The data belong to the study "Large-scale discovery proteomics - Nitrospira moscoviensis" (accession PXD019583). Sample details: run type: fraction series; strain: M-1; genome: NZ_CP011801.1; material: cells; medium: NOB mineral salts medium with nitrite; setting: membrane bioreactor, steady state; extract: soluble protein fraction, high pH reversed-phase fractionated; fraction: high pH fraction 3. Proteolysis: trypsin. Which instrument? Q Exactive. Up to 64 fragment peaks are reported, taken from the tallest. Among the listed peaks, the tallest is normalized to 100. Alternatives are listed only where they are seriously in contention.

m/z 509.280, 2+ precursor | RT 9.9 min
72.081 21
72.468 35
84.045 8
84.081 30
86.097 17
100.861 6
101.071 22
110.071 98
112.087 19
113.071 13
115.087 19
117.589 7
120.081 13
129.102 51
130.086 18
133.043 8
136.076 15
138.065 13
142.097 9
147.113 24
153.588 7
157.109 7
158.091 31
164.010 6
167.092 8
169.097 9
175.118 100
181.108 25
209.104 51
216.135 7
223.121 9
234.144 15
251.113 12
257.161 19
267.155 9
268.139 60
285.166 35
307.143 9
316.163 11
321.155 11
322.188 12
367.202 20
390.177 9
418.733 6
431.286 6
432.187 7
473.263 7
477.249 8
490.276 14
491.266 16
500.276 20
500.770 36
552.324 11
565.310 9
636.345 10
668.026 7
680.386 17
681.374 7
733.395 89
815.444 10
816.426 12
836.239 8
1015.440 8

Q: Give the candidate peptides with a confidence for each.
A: QRPAVQYR
Probability correct: 0.99

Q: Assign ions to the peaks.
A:
175.118,y_1
565.310,y_4
636.345,y_5
733.395,y_6
367.202,y_6++
285.166,b_2
552.324,b_5
680.386,b_6
157.109,y_1-H2O
158.091,y_1-NH3
321.155,y_2-NH3
267.155,b_2-H2O
268.139,b_2-NH3
101.071,a_1
500.276,parent-H2O++
500.770,parent-NH3++
169.097,PA internal
72.081,imm(V)
84.045,imm(Q-NH3)
112.087,imm(R-NH3)
136.076,imm(Y)

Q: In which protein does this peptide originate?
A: UDP-N-acetylmuramoyl-L-alanyl-D-glutamate--2,6-diaminopimelate ligase (murE, A0A0K2G7X0), residues 434 to 441.

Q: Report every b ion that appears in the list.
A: b2, b5 and b6.

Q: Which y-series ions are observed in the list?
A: y1, y4, y5 and y6.